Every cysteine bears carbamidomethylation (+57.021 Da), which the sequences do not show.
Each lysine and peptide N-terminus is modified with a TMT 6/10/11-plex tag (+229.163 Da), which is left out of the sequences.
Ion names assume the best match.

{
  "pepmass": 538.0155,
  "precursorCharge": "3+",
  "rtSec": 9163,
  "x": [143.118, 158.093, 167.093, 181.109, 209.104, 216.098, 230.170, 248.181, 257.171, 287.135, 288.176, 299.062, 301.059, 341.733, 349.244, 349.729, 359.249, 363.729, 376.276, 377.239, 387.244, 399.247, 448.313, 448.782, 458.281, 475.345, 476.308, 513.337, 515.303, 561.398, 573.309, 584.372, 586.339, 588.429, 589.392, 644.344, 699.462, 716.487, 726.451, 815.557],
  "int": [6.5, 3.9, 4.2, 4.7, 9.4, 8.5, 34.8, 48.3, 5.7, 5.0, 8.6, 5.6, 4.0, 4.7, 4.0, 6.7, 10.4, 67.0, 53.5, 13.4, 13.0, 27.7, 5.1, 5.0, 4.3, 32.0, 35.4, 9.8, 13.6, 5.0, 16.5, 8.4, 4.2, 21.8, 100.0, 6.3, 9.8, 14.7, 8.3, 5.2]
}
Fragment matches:
- 376.276: y1
- 475.345: y2
- 588.429: y3
- 716.487: y4
- 815.557: y5
- 377.239: b1
- 476.308: b2
- 589.392: b3
- 726.451: b4
- 363.729: b4 2+
- 399.247: b5 2+
- 448.782: b6 2+
- 359.249: y1-NH3
- 699.462: y4-NH3
- 349.244: a1
- 448.313: a2
- 561.398: a3
- 181.109: internal-HA-CO
- 209.104: internal-HA
- 230.170: tag ion
Top candidate: FVLHAVQLVK
Confidence: 99%
Next best: none close
Modified residues: only the fixed ones
Chemical formula: C72[13C]8H132N16[15N]2O16
Theoretical neutral mass: 1611.0278 Da
Precursor error: -1.9 ppm
Explained intensity: 71%
Cleavages seen: 9 of 9
Neutral mass: 1611.025 Da
Order not fixed by the main ion series: none

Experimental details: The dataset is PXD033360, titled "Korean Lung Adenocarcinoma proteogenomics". Derived from Homo sapiens. Sample details: material: lung tissue; clinical group: never-smoker lung adenocarcinoma without EGFR or ALK alteration; extract: tryptic peptides, high-pH reversed-phase fraction, global proteome; fraction: 12. The protease used was trypsin. The measurements used Q Exactive as the mass spectrometer and HCD for fragmentation.